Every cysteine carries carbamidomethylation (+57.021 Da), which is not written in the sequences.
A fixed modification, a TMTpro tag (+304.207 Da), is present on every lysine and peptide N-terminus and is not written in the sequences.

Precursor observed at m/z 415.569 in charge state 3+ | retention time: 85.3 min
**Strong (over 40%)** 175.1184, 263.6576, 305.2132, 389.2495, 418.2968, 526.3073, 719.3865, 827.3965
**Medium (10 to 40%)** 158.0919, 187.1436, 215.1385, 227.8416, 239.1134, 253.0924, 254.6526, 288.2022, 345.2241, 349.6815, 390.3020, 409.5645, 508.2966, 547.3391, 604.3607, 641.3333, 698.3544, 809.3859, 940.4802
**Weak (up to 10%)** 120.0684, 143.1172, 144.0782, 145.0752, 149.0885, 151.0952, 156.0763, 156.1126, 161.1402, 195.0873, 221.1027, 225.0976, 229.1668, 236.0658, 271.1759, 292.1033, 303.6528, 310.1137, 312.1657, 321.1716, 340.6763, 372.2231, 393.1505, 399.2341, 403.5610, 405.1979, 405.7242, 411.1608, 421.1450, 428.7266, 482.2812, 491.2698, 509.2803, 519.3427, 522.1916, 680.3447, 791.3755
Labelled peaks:
175.1184	y1
288.2022	y2
389.2495	y3
526.3073	y4
263.6576	y4++
641.3333	y5
321.1716	y5++
698.3544	y6
349.6815	y6++
827.3965	y7
418.2968	b1
547.3391	b2
604.3607	b3
719.3865	b4
428.7266	b5++
158.0919	y1-NH3
271.1759	y2-NH3
372.2231	y3-NH3
508.2966	y4-H2O
509.2803	y4-NH3
254.6526	y4-H2O++
312.1657	y5-H2O++
680.3447	y6-H2O
340.6763	y6-H2O++
809.3859	y7-H2O
405.1979	y7-H2O++
390.3020	a1
519.3427	a2
409.5645	precursor-H2O+++
187.1436	internal TI-CO
215.1385	internal TI
221.1027	internal HT-H2O
225.0976	internal DH-CO
239.1134	internal HT
253.0924	internal DH
310.1137	internal GDH
411.1608	internal GDHT
305.2132	tag ion
Assignment: LEGDHTIR
Estimated probability: 99%
Formula: C47[13C]7H90N14[15N]2O17
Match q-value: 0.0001
Neutral mass: 1243.685 Da

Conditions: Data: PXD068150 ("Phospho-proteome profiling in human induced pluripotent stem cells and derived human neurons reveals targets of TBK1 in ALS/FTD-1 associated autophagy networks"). The biological material was derived from Homo sapiens. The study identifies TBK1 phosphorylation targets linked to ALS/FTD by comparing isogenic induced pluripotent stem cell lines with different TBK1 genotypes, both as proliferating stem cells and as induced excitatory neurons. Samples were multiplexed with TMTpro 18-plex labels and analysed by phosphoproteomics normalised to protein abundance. The sample: method: TMTpro 18-plex, Orbitrap HCD MS2. The sample was digested using trypsin. Tandem mass spectra were obtained by HCD.